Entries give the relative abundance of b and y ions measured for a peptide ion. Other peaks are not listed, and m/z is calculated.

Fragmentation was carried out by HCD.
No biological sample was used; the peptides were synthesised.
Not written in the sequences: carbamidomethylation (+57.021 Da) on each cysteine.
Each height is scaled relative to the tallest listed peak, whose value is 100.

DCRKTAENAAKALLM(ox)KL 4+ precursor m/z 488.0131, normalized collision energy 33
(132.102 100) y1
(260.197 53) y2
(260.662 2) y4++
(276.065 7) b2
(280.634 5) b4++
(317.204 10) y5++
(331.158 17) b5++
(352.722 9) y6++
(366.677 8) b6++
(373.173 3) b10+++
(407.232 33) y3
(416.770 7) y7++
(431.198 15) b7++
(432.166 3) b3
(439.551 23) b12+++
(452.288 3) y8++
(477.245 18) b13+++
(514.940 7) b14+++
(520.316 55) y4
(523.738 31) b9++
(544.828 6) y10++
(559.256 29) b10++
(560.261 18) b4
(563.952 5) b15+++
(606.650 12) b16+++
(609.350 18) y11++
(623.304 26) b11++
(633.400 22) y5
(644.868 8) y12++
(658.822 23) b12++
(704.438 42) y6
(715.364 10) b13++
(771.906 5) b14++
(832.532 5) y7
(1117.505 4) b10

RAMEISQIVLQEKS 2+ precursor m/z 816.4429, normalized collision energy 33
(234.145 40) y2
(359.186 4) b3
(363.187 21) y3
(408.705 5) b7++
(465.247 37) b8++
(488.229 19) b4
(491.246 15) y4
(514.781 24) b9++
(601.313 18) b5
(604.330 24) y5
(688.345 9) b6
(699.874 5) b12++
(703.398 10) y6
(929.487 83) b8
(1028.556 100) b9
(1141.640 65) b10
(1269.698 41) b11
(1398.741 40) b12

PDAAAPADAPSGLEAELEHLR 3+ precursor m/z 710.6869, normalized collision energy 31
(175.119 11) y1
(213.087 23) b2
(284.124 49) b3
(288.203 5) y2
(355.161 53) b4
(425.262 7) y3
(426.198 39) b5
(434.238 2) y7++
(554.305 9) y4
(555.301 6) y9++
(667.389 8) y5
(675.854 25) y12++
(709.315 10) b8
(711.373 100) y13++
(768.886 4) y14++
(780.352 14) b9
(796.431 6) y6
(804.405 5) y15++
(852.931 58) y16++
(867.468 16) y7
(888.450 12) y17++
(959.487 4) y19++
(996.511 14) y8
(1021.458 5) b12
(1109.595 4) y9
(1166.616 5) y10
(1253.648 6) y11
(1350.701 18) y12